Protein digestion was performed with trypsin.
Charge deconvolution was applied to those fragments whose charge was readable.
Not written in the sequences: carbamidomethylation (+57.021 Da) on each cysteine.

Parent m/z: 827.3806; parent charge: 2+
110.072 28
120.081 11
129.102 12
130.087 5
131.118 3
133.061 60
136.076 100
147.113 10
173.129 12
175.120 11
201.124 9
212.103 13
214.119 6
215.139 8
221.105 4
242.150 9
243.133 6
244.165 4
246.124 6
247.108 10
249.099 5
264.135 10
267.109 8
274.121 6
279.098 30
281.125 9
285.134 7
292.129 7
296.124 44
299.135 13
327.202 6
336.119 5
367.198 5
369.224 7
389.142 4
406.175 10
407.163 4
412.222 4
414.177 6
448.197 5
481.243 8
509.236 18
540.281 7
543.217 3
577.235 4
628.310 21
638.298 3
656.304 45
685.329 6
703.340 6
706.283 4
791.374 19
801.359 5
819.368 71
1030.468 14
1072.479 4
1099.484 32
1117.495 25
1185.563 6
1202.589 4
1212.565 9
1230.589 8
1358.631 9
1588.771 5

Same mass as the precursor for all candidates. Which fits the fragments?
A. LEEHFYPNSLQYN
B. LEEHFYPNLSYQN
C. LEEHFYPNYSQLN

A, i.e. LEEHFYPNSLQYN. b and y ions matched: 10 for A, 7 for B and 6 for C.

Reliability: 0.99
Peak assignments: 133.061 y1, 296.124 y2, 243.133 b2, 509.236 b4, 656.304 b5, 819.368 b6, 1030.468 b8, 1117.495 b9, 1230.589 b10, 1358.631 b11, 279.098 y2-NH3, 406.175 y3-H2O, 638.298 b5-H2O, 801.359 b6-H2O, 1099.484 b9-H2O, 1212.565 b10-H2O, 215.139 a2, 481.243 a4, 628.310 a5, 791.374 a6, 1202.589 a10, 173.129 int. SL-CO, 201.124 int. SL, 212.103 int. PN, 242.150 int. LQ, 249.099 int. EH-H2O, 264.135 int. QY-CO, 267.109 int. EH, 281.125 int. PNS-H2O, 285.134 int. HF, 292.129 int. QY, 299.135 int. PNS, 412.222 int. PNSL, 414.177 int. EHF, 448.197 int. HFY, 540.281 int. PNSLQ, 543.217 int. EEHF, 703.340 int. PNSLQY, 110.072 immonium H, 120.081 immonium F, 136.076 immonium Y